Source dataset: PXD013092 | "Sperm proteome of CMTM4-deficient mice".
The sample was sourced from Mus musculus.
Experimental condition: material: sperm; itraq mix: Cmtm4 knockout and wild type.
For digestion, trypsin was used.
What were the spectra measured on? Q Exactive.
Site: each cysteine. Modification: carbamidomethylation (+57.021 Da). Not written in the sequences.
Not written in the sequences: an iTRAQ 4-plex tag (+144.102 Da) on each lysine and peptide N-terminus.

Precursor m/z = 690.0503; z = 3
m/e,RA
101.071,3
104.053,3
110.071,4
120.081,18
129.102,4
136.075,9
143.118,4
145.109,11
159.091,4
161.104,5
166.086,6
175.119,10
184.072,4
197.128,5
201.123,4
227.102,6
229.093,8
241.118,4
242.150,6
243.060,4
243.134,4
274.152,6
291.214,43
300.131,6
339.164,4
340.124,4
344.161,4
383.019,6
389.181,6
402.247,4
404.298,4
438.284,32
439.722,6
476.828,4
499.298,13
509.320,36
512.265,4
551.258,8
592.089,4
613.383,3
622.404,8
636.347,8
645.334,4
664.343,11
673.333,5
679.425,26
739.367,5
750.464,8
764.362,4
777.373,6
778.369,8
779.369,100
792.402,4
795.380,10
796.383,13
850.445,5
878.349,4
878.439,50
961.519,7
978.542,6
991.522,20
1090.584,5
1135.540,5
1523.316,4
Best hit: EYGGLDVLVNNAGIAFK, probability 99%
Chemical formula: C89[13C]6H150N22[15N]2O27
Calculated mass: 2067.1244 Da
Explained intensity: 68%
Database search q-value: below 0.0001
Precursor neutral mass: 2067.129 Da
Ions assigned: 779.369 (b(6)), 878.439 (b(7)), 291.214 (y(1)), 509.320 (y(3)), 438.284 (y(2)), 679.425 (y(5)), 991.522 (b(8)), 120.081 (imm. F), 145.109 (cleaved tag), 664.343 (b(5)), 136.075 (imm. Y), 551.258 (b(4)), 636.347 (a(5)), 622.404 (y(4)), 229.093 (NN internal), 750.464 (y(6)), 961.519 (y(8)-NH3), 978.542 (y(8)), 274.152 (b(1)), 242.150 (AGI internal), 300.131 (NNA internal), 850.445 (a(7)), 1090.584 (b(9))